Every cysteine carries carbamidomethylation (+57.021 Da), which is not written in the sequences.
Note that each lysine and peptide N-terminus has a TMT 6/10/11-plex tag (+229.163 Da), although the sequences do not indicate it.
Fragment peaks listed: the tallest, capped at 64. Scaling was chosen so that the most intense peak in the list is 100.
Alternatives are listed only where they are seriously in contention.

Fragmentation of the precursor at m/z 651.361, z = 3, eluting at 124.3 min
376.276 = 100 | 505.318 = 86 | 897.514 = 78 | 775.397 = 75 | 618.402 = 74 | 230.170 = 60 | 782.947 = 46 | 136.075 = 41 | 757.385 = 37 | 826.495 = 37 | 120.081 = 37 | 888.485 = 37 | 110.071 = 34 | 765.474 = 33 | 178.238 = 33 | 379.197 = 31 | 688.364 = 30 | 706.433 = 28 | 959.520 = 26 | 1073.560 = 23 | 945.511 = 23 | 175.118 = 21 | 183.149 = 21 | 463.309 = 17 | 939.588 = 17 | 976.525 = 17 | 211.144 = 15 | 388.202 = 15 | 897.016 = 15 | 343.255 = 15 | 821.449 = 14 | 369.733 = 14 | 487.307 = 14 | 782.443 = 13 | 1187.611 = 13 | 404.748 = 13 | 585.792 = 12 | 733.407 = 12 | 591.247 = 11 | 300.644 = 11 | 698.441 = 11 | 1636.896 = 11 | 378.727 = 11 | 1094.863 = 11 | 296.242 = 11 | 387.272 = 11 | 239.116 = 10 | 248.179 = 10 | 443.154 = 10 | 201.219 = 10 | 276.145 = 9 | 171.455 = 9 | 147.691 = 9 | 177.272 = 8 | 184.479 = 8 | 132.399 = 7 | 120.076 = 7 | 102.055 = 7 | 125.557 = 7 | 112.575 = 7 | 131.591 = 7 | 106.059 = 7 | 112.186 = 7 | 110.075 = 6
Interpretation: ICGQSLANNFLEK [99%]
Formula: C80[13C]8H144N20[15N]2O25S
Cleavages seen: 10 of 12
Taxon: Felis catus
Peak identities:
- 376.276: y1
- 505.318: y2
- 775.397: b5
- 618.402: y3
- 230.170: whole tag
- 757.385: b5-H2O
- 120.081: imm(F)
- 888.485: b6
- 765.474: y4
- 688.364: b4
- 959.520: b7
- 1073.560: b8
- 976.525: y6-NH3
- 343.255: b1
- 487.307: y2-H2O
- 1187.611: b9
- 102.055: imm(E)

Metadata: Sample species: Felis catus. Conditions of this sample: material: kidney medulla. Digestion of the proteins employed trypsin. The mass spectrometer was Orbitrap Fusion Lumos.